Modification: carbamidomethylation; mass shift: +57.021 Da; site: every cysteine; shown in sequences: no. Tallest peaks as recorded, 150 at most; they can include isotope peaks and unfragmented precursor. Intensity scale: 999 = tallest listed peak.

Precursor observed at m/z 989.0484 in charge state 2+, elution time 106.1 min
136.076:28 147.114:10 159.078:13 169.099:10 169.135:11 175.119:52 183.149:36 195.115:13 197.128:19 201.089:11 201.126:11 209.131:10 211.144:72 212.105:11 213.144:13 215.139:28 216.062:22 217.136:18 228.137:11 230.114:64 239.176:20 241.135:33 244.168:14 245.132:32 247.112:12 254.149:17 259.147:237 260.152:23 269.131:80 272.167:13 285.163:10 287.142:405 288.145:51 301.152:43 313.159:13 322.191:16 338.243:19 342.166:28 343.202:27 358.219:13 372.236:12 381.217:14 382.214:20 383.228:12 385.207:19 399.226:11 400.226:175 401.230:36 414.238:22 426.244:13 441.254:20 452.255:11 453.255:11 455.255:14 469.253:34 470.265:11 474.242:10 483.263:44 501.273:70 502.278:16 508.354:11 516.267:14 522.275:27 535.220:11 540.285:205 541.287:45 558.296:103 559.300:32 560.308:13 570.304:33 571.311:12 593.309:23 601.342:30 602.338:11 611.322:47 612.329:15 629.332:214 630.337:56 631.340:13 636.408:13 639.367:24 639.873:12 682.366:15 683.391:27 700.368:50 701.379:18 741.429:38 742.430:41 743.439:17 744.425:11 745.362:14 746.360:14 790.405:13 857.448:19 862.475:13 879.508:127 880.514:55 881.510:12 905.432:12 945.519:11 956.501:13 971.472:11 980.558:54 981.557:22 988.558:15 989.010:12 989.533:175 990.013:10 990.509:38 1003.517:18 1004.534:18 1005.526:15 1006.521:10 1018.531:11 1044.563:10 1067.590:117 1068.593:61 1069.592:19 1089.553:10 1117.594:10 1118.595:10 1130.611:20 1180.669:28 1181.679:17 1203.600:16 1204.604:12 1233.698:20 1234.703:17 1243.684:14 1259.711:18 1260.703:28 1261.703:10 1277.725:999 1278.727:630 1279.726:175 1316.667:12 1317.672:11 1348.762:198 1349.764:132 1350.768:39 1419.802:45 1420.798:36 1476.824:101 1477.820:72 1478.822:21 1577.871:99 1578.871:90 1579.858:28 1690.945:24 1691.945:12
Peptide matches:
1) (+42.01)-LMITGAAPISTPVLTFFR 80%
Ions assigned:
1277.725	y11
1278.727	y11 isotope
287.142	b2
259.147	a2
629.332	b6
540.285	b5-H2O
1348.762	y12
400.226	b3
1279.726	y11 2nd isotope
1349.764	y12 isotope
879.508	y7
1067.590	y9
558.296	b5
1476.824	y14
1577.871	y15
1578.871	y15 isotope
269.131	b2-H2O
1477.820	y14 isotope
211.144	internal PI
501.273	b4
230.114	internal TGA
1068.593	y9 isotope
630.337	b6 isotope
880.514	y7 isotope
980.558	y8
175.119	y1
288.145	b2 isotope
700.368	b7
611.322	b6-H2O
1419.802	y13
541.287	b5-H2O isotope
483.263	b4-H2O
301.152	internal TGAA
1350.768	y12 2nd isotope
183.149	internal PI-CO
401.230	b3 isotope
1420.798	y13 isotope
469.253	y3
570.304	y4
245.132	internal MI
559.300	b5 isotope
601.342	a6
1180.669	y10
215.139	internal IT
1260.703	y11-NH3
683.391	y5
639.367	y11^2
1690.945	y16
260.152	a2 isotope
981.557	y8 isotope
1478.822	y14 2nd isotope
382.214	b3-H2O
1069.592	y9 2nd isotope
197.128	internal PV
385.207	internal STPV
217.136	internal MI-CO
1259.711	y11-H2O
1181.679	y10 isotope
502.278	b4 isotope
322.191	y2
612.329	b6-H2O isotope
682.366	b7-H2O
560.308	b5 2nd isotope
631.340	b6 2nd isotope
862.475	y7-NH3
639.873	y11^2 isotope
372.236	a3
1691.945	y16 isotope
571.311	y4 isotope
399.226	internal PIST
212.105	internal TGA-H2O
169.135	internal PV-CO
169.099	internal AP
1261.703	y11-NH3 isotope

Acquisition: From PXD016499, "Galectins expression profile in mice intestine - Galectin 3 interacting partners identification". The sample is from Mus musculus. The study asks whether glycolipid- and galectin-driven (GL-Lect) endocytosis operates in mouse intestinal enterocytes. Galectins in jejunum enterocyte lysates were enriched with lactose beads and identified by MS. His-tagged galectin-3 bound to jejunum (versus PBS alone) was pulled down with Ni-NTA to identify its binding partners. Sample details: strain: C57BL/6; material: jejunum enterocytes. Digestion: trypsin. The method of fragmentation was HCD.